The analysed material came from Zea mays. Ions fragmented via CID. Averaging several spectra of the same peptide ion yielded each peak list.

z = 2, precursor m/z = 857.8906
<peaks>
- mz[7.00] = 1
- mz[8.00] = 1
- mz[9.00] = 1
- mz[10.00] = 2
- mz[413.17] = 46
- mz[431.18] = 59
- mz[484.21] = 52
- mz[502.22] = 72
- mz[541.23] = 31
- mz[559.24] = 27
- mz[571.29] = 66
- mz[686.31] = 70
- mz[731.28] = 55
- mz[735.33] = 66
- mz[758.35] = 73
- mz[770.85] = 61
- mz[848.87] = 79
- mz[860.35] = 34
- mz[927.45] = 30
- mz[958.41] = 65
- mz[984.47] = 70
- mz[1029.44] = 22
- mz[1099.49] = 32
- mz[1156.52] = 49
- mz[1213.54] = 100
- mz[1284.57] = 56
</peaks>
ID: SSAGGAAGGDGAVADGGGAGPR (confidence 0.99)
Mods: none
Chemical formula: C66H107N25O29
Cleavages seen: 11 of 21
Peak assignments: 571.29 y7+; 686.31 y8+; 927.45 y11+; 984.47 y12+; 1099.49 y13+; 1156.52 y14+; 1213.54 y15+; 1284.57 y16+; 735.33 y19++; 770.85 y20++; 431.18 b6+; 502.22 b7+; 559.24 b8+; 731.28 b10+; 958.41 b13+; 1029.44 b14+; 413.17 b6-H2O+; 484.21 b7-H2O+; 541.23 b8-H2O+; 848.87 parent-H2O++